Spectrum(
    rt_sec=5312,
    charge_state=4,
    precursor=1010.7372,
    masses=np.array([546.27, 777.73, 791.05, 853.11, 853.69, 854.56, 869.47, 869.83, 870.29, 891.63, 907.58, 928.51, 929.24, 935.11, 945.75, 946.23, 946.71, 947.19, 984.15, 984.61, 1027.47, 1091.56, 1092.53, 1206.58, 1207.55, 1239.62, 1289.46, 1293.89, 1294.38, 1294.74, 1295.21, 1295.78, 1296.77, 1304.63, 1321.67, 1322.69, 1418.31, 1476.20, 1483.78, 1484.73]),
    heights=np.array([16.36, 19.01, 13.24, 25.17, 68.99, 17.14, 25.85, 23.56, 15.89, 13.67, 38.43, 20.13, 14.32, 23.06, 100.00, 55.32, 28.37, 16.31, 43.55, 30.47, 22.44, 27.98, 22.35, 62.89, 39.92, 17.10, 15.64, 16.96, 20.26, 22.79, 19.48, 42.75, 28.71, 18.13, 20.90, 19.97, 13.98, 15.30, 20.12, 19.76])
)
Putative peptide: [TMTpro]-EDTVFMPDEDERK[TMTpro]EYILN[Deamidated]DTGC[Carbamidomethyl]HYVGAAR (leaning, 80%)
Precursor neutral mass: 4038.920 Da
Ion assignments: y10^2 at 546.27 | b14^3 at 777.73 | b16^3 at 869.83 | y20^3 at 891.63 | b17^3 at 907.58 | b18^3 at 945.75 | b19^3 at 984.15 | b6 at 1027.47 | y10 at 1091.56 | y10+i at 1092.53 | y11 at 1206.58 | y11+i at 1207.55 | b8 at 1239.62 | b28^3 at 1289.46 | b16-H2O^2 at 1294.74 | y12-NH3 at 1304.63 | y12 at 1321.67 | y12+i at 1322.69 | b10 at 1483.78 | b10+i at 1484.73

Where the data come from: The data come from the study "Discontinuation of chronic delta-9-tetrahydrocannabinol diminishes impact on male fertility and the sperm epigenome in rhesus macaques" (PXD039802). Material from Macaca mulatta was analysed. Conditions of this sample: run type: fraction series; material: seminal fluid; mixed conditions: pre-THC, moderate THC, heavy THC and post-discontinuation samples plus pooled reference. The peptides result from digestion with trypsin. Data were collected on Orbitrap Fusion. Fragment tolerance: 0.5 m/z.